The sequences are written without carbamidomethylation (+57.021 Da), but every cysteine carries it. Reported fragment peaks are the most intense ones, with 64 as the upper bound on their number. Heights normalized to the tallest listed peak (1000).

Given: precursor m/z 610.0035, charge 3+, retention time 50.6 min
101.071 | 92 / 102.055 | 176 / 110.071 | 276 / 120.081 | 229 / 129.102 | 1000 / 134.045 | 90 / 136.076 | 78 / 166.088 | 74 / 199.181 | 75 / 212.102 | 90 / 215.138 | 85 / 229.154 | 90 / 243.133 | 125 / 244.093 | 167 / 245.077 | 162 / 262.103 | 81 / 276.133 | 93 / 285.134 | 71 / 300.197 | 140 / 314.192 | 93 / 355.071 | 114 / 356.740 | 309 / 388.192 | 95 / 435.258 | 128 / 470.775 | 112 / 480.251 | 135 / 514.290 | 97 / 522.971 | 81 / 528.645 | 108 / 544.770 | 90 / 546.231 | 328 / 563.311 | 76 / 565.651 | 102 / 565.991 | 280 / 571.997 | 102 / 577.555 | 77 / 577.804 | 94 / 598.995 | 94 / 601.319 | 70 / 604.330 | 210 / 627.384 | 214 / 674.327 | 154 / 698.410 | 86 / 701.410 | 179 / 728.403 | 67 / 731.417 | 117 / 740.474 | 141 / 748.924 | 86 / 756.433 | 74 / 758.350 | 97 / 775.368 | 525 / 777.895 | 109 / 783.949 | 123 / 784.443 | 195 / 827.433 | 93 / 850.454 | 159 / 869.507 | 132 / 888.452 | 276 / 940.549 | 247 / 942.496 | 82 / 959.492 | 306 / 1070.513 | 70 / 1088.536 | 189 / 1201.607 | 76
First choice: KKQELLEALTKHFQD
Certainty: near certain, 99%
Modified residues: none
Molecular formula: C82H134N22O25
Theoretical neutral mass: 1826.9890 Da
Precursor mass error: -0.2 ppm
Intensity explained: 72%
Cleavages seen: 12 of 14
Protein match: X-ray repair cross-complementing protein 6 (XRCC6, P12956)
Position in protein: 595-609
Protein's organism: Homo sapiens
Order not fixed by the main ion series: Q3-E4, H12-F13
Fragment ions: 101.071 Q immonium, 102.055 E immonium, 110.071 H immonium, 120.081 F immonium, 129.102 b2++, 134.045 y1, 215.138 internal-LT, 243.133 internal-EL, 244.093 y2-H2O, 245.077 y2-NH3, 262.103 y2, 276.133 internal-FQ, 285.134 internal-HF, 314.192 b5++, 388.192 y6++, 435.258 b7++, 470.775 b8++, 480.251 y8++, 514.290 b4, 544.770 y9++, 546.231 y4, 601.319 y10++, 604.330 prec-NH3+++, 627.384 b5, 674.327 y5, 701.410 b12-H2O++, 740.474 b6, 758.350 y6-NH3, 775.368 y6, 777.895 y13-NH3++, 783.949 b13++, 850.454 y14++, 869.507 b7, 888.452 y7, 940.549 b8, 959.492 y8, 1070.513 y9-H2O, 1088.536 y9, 1201.607 y10

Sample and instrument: Organism: Homo sapiens. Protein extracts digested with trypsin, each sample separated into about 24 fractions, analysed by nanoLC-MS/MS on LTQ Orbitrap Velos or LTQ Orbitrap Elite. The data were collected using HCD fragmentation.